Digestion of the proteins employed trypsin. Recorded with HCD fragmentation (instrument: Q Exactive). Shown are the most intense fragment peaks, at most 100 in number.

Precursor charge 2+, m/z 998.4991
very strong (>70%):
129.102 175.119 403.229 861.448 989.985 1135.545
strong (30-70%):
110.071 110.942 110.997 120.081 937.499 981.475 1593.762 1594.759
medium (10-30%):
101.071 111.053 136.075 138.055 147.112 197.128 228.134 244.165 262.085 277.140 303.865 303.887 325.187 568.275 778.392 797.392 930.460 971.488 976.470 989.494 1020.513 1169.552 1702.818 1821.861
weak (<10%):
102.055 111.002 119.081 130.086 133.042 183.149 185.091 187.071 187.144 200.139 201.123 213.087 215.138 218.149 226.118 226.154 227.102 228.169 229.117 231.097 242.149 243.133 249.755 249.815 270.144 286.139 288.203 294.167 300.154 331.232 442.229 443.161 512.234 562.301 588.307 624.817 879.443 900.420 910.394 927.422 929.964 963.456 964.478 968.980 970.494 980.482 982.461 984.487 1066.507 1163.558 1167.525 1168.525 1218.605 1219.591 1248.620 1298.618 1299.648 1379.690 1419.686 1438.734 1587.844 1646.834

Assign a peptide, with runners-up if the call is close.
HRLQNEIEDLMVDVER - 99%

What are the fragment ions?
101.07 is imm Q; 102.06 is imm E; 110.07 is imm H; 175.12 is y1; 201.12 is DL-CO internal; 215.14 is EI-CO internal; 229.12 is DL internal; 242.15 is LQ internal; 243.13 is EI internal; 277.14 is b2-NH3; 294.17 is b2; 403.23 is y3; 568.28 is b9^2+; 624.82 is b10^2+; 778.39 is b6; 797.39 is b13^2+; 861.45 is y7; 929.96 is y15^2+; 976.47 is y8; 989.49 is p-H2O^2+; 989.99 is p-NH3^2+; 1020.51 is b8; 1135.55 is b9; 1218.61 is y10; 1248.62 is b10; 1379.69 is b11; 1593.76 is b13; 1594.76 is b13 isotope; 1702.82 is y14; 1821.86 is b15